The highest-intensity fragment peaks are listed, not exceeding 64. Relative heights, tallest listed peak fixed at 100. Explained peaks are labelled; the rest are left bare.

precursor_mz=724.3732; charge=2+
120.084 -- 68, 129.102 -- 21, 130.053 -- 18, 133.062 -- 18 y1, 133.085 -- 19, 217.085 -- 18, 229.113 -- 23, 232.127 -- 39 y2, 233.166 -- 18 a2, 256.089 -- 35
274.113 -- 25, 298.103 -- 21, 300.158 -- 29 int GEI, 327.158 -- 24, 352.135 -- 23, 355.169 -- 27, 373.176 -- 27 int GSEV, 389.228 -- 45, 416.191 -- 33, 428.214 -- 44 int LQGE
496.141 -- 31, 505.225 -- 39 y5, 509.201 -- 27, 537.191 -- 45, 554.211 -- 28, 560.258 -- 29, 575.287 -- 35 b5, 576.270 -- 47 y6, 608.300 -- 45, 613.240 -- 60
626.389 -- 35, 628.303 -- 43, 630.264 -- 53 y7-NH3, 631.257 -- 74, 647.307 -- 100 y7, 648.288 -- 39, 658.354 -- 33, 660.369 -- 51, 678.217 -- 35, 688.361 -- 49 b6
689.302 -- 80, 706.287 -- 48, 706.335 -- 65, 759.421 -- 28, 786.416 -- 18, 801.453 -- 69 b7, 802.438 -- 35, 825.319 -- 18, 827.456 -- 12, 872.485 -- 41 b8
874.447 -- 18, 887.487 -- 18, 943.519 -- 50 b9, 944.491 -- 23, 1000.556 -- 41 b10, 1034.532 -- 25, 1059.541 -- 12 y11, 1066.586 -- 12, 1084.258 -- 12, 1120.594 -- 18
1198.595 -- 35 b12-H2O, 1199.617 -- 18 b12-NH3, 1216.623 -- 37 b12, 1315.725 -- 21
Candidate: FLQGEIIAAGSEVN, 0.99
Molecular formula: C64H102N16O22; Theoretical neutral mass: 1446.7355 Da; Precursor mass error: -2.5 ppm; Cleavages seen: 9 of 13; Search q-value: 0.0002; Peptide ends: one end was not made by the enzyme; Order taken from the database: F1-Q3, G4-E5, S11-E12

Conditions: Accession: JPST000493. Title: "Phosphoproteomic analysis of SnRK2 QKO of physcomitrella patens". Sample details: organism: Physcomitrella patens. Proteolysis was carried out with trypsin. Measurements were performed with TripleTOF 5600 as the instrument.